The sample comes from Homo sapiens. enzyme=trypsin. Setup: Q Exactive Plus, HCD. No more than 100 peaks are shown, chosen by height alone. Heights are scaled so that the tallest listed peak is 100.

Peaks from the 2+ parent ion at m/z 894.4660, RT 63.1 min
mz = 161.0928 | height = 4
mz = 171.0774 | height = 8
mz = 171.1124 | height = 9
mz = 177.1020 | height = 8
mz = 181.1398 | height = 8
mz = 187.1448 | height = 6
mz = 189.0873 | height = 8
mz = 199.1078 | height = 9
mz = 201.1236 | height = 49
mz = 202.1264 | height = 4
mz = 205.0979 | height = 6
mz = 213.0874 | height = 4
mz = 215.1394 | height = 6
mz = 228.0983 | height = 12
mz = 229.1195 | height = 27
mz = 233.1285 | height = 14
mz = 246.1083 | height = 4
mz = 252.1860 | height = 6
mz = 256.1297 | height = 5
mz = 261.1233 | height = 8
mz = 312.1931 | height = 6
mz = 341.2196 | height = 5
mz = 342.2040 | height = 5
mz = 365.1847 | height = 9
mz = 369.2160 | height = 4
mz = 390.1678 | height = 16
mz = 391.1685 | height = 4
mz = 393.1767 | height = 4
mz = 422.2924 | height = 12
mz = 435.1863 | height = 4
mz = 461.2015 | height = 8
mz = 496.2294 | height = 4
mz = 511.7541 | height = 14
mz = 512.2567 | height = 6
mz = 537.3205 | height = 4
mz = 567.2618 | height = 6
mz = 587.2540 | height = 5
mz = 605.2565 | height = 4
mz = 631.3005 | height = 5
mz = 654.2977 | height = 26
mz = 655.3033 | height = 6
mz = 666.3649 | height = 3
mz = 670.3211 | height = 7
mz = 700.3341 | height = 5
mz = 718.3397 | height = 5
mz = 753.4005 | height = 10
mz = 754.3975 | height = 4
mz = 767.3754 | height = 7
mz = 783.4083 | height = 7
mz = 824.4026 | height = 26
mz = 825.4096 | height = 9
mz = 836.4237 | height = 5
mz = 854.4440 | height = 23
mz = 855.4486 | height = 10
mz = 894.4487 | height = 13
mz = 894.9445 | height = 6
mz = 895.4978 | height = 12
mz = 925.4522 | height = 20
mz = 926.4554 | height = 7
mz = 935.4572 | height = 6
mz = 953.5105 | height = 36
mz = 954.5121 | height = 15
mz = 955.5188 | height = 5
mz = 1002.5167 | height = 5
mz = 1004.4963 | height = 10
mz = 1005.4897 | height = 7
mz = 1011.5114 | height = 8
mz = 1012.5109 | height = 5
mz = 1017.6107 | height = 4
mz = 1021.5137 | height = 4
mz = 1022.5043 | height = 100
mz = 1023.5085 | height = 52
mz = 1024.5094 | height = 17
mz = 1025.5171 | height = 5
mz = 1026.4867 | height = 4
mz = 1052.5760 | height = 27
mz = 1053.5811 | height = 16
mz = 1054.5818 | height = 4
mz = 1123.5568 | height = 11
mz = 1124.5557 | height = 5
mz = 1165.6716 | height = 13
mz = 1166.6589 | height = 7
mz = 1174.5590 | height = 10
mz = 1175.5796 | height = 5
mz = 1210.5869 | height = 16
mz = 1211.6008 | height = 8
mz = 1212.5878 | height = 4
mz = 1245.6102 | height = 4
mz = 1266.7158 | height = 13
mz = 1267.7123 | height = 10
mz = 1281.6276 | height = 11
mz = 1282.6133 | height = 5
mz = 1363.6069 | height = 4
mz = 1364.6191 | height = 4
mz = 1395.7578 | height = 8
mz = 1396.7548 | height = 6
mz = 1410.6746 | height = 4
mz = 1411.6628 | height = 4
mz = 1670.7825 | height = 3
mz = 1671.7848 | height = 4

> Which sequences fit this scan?
STGFETLVVTSEDGITK[Label:2H(4)]
Confidence in the match: high, 99%

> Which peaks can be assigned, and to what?
- a2, 161.0928
- b2-H2O, 171.0774
- b2, 189.0873
- b3-H2O, 228.0983
- b3, 246.1083
- y2, 252.1860
- a4, 365.1847
- b4, 393.1767
- y4, 422.2924
- internal TGFE, 435.1863
- y5, 537.3205
- b6-H2O, 605.2565
- y6, 666.3649
- b7-H2O, 718.3397
- y7, 753.4005
- y7 isotope, 754.3975
- y8-H2O, 836.4237
- y8, 854.4440
- y8 isotope, 855.4486
- y9, 953.5105
- y9 isotope, 954.5121
- y9 2nd isotope, 955.5188
- y10, 1052.5760
- y10 isotope, 1053.5811
- y10 2nd isotope, 1054.5818
- y11, 1165.6716
- y12, 1266.7158
- y12 isotope, 1267.7123
- y13, 1395.7578
- y13 isotope, 1396.7548

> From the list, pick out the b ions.
b2, b3 and b4.

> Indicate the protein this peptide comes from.
Enoyl-CoA delta isomerase 2 (ECI2, O75521), residues 136 to 152.